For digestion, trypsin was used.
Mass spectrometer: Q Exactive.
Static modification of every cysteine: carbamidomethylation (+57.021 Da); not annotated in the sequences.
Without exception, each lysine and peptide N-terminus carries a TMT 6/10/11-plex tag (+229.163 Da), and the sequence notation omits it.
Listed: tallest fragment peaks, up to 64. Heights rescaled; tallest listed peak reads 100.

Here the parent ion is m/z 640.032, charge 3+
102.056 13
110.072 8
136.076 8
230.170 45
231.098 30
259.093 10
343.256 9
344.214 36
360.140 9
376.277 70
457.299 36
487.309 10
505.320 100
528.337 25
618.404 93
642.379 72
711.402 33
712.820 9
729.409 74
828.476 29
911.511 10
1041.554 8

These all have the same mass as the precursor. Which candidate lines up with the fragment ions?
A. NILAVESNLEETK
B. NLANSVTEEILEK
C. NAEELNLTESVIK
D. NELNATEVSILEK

Final answer: B, NLANSVTEEILEK.

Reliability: 99%
Matched peaks: y(1) at 376.277; y(2) at 505.320; y(3) at 618.404; b(1) at 344.214; b(2) at 457.299; b(3) at 528.337; b(4) at 642.379; b(5) at 729.409; b(6) at 828.476; y(2)-18 at 487.309; b(5)-18 at 711.402; b(7)-18 at 911.511; int. TE at 231.098; int. EE at 259.093; int. TEE at 360.140; imm. E at 102.056; tag ion at 230.170